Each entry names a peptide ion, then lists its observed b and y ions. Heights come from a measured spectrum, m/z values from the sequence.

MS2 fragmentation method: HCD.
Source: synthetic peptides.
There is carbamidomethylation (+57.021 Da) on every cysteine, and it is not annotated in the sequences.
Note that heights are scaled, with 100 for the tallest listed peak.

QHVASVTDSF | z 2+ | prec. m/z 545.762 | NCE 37
166.09[100] "y(1)+", 253.12[50] "y(2)+"
266.12[30] "b(2)+", 365.19[33] "b(3)+"
436.23[11] "b(4)+", 523.26[22] "b(5)+"
622.33[12] "b(6)+", 838.41[6] "b(8)+"
925.44[3] "b(9)+"

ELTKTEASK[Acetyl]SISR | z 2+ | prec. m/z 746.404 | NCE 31
175.12[3] "y(1)+", 243.13[11] "b(2)+"
262.15[3] "y(2)+", 344.18[3] "b(3)+"
462.27[8] "y(4)+", 472.28[3] "b(4)+"
573.32[8] "b(5)+", 574.82[25] "y(10)++"
625.34[28] "y(11)++", 632.37[7] "y(5)+"
702.37[4] "b(6)+", 719.40[21] "y(6)+"
790.44[26] "y(7)+", 919.48[40] "y(8)+"
1020.53[100] "y(9)+", 1148.63[18] "y(10)+"
1249.67[11] "y(11)+"

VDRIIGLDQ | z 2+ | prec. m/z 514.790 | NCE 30
147.08[100] "y(1)+", 215.10[1] "b(2)+"
262.10[70] "y(2)+", 371.20[8] "b(3)+"
375.19[3] "y(3)+", 432.21[9] "y(4)+"
441.76[9] "b(8)++", 484.29[12] "b(4)+"
545.29[4] "y(5)+", 597.37[44] "b(5)+"
654.39[18] "b(6)+", 767.48[62] "b(7)+"
814.48[3] "y(7)+", 882.50[72] "b(8)+"
929.51[4] "y(8)+"

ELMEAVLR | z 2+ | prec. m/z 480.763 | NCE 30
175.12[19] "y(1)+", 243.13[24] "b(2)+"
288.20[24] "y(2)+", 359.70[9] "y(6)++"
374.17[2] "b(3)+", 387.27[26] "y(3)+"
458.31[86] "y(4)+", 587.35[100] "y(5)+"
718.39[100] "y(6)+", 831.48[5] "y(7)+"

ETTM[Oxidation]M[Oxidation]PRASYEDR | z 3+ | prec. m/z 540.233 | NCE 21
175.12[4] "y(1)+", 231.10[6] "b(2)+"
290.15[4] "y(2)+", 291.63[1] "y(4)++"
419.19[2] "y(3)+", 448.71[4] "y(7)++"
497.24[100] "y(8)++", 570.76[86] "y(9)++"
582.25[4] "y(4)+", 644.28[32] "y(10)++"
669.28[5] "y(5)+", 694.80[53] "y(11)++"
740.32[4] "y(6)+", 745.32[3] "y(12)++"

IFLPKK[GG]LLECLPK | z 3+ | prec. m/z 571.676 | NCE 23
244.17[3] "y(2)+", 261.16[40] "b(2)+"
374.24[11] "b(3)+", 421.27[1] "b(6)++"
477.81[3] "b(7)++", 517.28[2] "y(4)+"
598.87[1] "b(9)++", 621.87[1] "y(9)++"
646.32[6] "y(5)+", 670.39[81] "y(10)++"
726.93[100] "y(11)++", 759.41[5] "y(6)+"
800.47[38] "y(12)++", 872.49[1] "y(7)+"

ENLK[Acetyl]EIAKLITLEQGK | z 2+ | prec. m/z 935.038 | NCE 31
204.13[56] "y(2)+", 244.09[24] "b(2)+"
332.19[49] "y(3)+", 357.18[20] "b(3)+"
461.24[32] "y(4)+", 675.37[76] "y(6)+"
756.95[24] "y(13)++", 788.45[26] "y(7)+"
813.50[52] "y(14)++", 840.45[22] "b(7)+"
901.54[48] "y(8)+", 1029.63[32] "y(9)+"
1081.63[25] "b(9)+", 1100.67[100] "y(10)+"
1194.71[22] "b(10)+", 1213.75[55] "y(11)+"
1342.79[76] "y(12)+", 1512.90[23] "y(13)+"

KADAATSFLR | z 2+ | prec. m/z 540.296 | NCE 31
175.12[12] "y(1)+", 200.14[11] "b(2)+"
315.17[13] "b(3)+", 386.20[5] "b(4)+"
435.27[1] "y(3)+", 457.24[6] "b(5)+"
522.30[11] "y(4)+", 558.29[3] "b(6)+"
623.35[26] "y(5)+", 694.39[34] "y(6)+"
765.43[47] "y(7)+", 792.39[1] "b(8)+"
880.45[94] "y(8)+", 905.47[3] "b(9)+"
951.49[100] "y(9)+"

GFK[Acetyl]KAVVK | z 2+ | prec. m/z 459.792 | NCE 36
147.11[100] "y(1)+", 205.10[21] "b(2)+"
246.18[49] "y(2)+", 337.21[1] "b(6)++"
345.25[15] "y(3)+", 357.75[26] "y(6)++"
375.20[64] "b(3)+", 416.29[40] "y(4)+"
431.28[17] "y(7)++", 503.30[12] "b(4)+"
544.38[61] "y(5)+", 574.33[52] "b(5)+"
673.40[45] "b(6)+", 714.49[58] "y(6)+"
772.47[6] "b(7)+"

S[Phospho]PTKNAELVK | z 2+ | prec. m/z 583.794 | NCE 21
147.11[23] "y(1)+", 246.18[10] "y(2)+"
265.06[5] "b(2)+", 359.27[10] "y(3)+"
451.77[64] "y(8)++", 461.21[4] "b(8)++"
494.20[4] "b(4)+", 500.30[100] "y(9)++"
673.39[18] "y(6)+", 801.48[13] "y(7)+"
808.32[8] "b(7)+", 921.41[12] "b(8)+"
1020.48[20] "b(9)+"